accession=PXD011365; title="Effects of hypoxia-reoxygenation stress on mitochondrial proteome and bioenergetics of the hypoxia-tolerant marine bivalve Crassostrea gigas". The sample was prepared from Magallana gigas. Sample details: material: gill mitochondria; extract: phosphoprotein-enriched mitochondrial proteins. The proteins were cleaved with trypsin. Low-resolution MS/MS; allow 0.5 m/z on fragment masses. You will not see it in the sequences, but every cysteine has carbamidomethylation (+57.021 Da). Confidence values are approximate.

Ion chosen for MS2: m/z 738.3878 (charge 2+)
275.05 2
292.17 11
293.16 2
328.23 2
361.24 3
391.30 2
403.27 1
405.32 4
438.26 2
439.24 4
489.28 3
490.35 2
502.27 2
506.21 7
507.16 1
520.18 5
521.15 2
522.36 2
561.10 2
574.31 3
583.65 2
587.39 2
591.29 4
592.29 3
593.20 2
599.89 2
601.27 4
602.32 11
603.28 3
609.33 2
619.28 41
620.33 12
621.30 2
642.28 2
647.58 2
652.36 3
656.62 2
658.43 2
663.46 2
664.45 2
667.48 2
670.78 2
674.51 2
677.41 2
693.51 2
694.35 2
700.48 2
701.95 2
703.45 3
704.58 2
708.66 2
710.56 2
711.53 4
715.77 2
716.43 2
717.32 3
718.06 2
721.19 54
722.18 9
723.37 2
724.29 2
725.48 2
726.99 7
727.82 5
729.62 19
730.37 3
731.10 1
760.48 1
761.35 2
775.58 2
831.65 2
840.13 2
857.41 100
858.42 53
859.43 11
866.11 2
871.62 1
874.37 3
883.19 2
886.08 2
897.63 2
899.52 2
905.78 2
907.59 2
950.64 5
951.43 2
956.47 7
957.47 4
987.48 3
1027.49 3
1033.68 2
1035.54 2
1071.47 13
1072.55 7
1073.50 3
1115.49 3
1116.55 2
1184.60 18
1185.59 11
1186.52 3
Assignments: 857.41 y7; 858.42 y7 isotope; 619.28 b5; 729.62 precursor-18^2; 1184.60 y10; 1071.47 y9; 620.33 b5 isotope; 602.32 y4; 1185.59 y10 isotope; 292.17 b2; 1072.55 y9 isotope; 956.47 y8; 520.18 b4; 591.29 a5; 405.32 b3; 601.27 b5-18; 957.47 y8 isotope; 603.28 y4 isotope; 489.28 y3; 874.37 b8; 987.48 b9; 361.24 y2; 1115.49 b10; 716.43 b6; 1116.55 b10 isotope; 521.15 b4 isotope
Candidates, best first:
- YQIDVPSALQWR - 99%
Modified residues: none
Theoretical neutral mass: 1474.7569 Da
Error: +2.8 ppm
Share of listed intensity explained: 60%
Bond coverage: 8 of 11
Precursor neutral mass: 1474.761 Da